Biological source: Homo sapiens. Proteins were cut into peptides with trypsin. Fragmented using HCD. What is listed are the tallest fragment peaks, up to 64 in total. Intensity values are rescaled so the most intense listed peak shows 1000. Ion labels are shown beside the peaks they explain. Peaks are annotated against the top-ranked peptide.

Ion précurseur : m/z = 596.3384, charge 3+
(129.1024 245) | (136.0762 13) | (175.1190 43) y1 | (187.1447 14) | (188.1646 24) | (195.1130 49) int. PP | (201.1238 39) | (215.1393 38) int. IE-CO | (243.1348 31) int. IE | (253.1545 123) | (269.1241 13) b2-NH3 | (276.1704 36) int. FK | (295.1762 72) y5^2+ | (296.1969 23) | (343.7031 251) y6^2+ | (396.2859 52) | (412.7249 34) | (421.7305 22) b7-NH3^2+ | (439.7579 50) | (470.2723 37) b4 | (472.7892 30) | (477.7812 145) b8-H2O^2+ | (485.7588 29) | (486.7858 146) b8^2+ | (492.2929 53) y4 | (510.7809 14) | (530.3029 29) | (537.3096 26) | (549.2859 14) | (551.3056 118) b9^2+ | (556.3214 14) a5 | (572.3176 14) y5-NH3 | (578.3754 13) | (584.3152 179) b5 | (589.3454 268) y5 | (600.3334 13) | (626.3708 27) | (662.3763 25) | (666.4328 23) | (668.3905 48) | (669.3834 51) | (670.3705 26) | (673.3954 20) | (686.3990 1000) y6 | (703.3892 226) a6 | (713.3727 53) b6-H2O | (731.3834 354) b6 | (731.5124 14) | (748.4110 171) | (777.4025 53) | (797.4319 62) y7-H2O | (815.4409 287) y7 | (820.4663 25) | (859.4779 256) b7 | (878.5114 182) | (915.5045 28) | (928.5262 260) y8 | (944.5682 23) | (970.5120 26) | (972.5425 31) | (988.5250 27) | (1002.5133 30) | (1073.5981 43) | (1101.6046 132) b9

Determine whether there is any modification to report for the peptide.
Modifications to report: none.

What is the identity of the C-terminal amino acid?
The residue is arginine (R).

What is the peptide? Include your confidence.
{"ERIANFKIEPPGLFR": "99%"}